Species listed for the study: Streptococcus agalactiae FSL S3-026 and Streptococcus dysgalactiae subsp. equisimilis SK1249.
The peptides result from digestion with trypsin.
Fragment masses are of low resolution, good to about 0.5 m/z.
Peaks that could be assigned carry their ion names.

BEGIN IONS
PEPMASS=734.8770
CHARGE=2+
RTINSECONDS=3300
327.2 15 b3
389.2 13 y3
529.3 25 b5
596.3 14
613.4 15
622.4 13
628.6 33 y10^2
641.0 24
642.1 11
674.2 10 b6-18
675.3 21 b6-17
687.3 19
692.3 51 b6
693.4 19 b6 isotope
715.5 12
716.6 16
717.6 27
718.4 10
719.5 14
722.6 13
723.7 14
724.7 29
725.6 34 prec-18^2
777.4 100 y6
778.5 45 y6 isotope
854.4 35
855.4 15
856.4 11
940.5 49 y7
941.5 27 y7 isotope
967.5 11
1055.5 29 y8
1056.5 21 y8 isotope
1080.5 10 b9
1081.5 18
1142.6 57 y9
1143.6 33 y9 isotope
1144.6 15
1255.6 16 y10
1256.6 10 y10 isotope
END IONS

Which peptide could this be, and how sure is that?
VNISDYPYQLTR, 99%

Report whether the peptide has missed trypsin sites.
None present.

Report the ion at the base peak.
That's y6 at m/z 777.4, in other words the last 6 residues (PYQLTR), charge 1+.

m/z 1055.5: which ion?
The m/z 1055.5 peak is y8, meaning the last 8 residues (DYPYQLTR), charge 1+.